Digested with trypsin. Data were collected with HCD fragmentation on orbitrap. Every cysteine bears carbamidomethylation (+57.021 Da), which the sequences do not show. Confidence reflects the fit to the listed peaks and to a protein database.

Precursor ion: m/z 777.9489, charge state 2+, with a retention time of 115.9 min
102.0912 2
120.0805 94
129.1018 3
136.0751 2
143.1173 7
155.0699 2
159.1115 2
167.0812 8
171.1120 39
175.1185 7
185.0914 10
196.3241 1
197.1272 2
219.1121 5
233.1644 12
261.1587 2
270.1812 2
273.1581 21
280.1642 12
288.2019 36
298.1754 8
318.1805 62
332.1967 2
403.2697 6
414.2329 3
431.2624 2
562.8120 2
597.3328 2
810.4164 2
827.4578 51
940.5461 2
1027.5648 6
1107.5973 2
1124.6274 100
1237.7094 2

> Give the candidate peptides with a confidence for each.
VAFLPSIPVVEDLR
How sure: firm

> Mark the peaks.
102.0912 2 unknown
120.0805 94 immonium F
129.1018 3 unknown
136.0751 2 unknown
143.1173 7 a2
155.0699 2 unknown
159.1115 2 unknown
167.0812 8 int. PS-H2O
171.1120 39 b2
175.1185 7 y1
185.0914 10 int. PS
196.3241 1 unknown
197.1272 2 int. PV
219.1121 5 int. AF
233.1644 12 int. FL-CO
261.1587 2 int. FL
270.1812 2 unknown
273.1581 21 unknown
280.1642 12 int. LPS-H2O
288.2019 36 y2
298.1754 8 int. LPS
318.1805 62 b3
332.1967 2 int. AFL
403.2697 6 a4
414.2329 3 y7 2+
431.2624 2 b4
562.8120 2 y10 2+
597.3328 2 b6-H2O
810.4164 2 unknown
827.4578 51 y7
940.5461 2 y8
1027.5648 6 y9
1107.5973 2 y10-NH3
1124.6274 100 y10
1237.7094 2 y11

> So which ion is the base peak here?
m/z 1124.6274: y10, the last 10 residues (PSIPVVEDLR), charge 1+.